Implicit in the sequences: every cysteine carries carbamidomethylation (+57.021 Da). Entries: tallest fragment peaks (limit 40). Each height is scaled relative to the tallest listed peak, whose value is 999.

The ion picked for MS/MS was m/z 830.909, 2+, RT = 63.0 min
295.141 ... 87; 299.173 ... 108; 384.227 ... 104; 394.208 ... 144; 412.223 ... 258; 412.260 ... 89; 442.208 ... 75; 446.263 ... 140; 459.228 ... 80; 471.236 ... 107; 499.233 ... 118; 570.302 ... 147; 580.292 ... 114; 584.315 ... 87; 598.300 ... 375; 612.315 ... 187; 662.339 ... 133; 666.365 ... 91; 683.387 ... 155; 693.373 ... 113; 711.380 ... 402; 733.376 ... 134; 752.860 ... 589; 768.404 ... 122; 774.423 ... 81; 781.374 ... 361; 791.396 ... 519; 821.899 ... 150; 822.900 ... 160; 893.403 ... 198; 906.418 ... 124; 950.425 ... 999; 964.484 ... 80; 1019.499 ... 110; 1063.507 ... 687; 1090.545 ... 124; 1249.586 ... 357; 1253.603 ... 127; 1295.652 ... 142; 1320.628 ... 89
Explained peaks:
446.263  y4
662.339  y6
733.376  y7
893.403  y8
950.425  y9
1063.507  y10
1249.586  y11
1320.628  y12
752.860  y14(2+)
781.374  y15(2+)
412.223  b5
598.300  b6
711.380  b7
768.404  b8
394.208  b5-H2O
580.292  b6-H2O
693.373  b7-H2O
384.227  a5
570.302  a6
683.387  a7
821.899  parent-H2O(2+)
442.208  int PSAW
612.315  int PSAWLG
Interpretation: VGPSAWLGCATDDAIK
Match confidence: 99%
PTMs: only the fixed ones
Elemental formula: C72H113N19O24S
Calculated mass: 1659.7927 Da
Backbone bonds with an ion: 10 of 15
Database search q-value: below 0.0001
Order not fixed by the main ion series: P3-S4, T11-D12, D13-K16

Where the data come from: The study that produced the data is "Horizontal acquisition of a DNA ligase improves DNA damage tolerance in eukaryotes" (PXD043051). Source organism: Adineta vaga. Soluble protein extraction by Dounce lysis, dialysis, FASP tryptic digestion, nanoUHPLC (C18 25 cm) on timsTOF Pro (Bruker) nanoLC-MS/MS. Sample conditions: material: whole animal soluble protein extract. Peptides were produced with trypsin as the protease. Run on timsTOF Pro.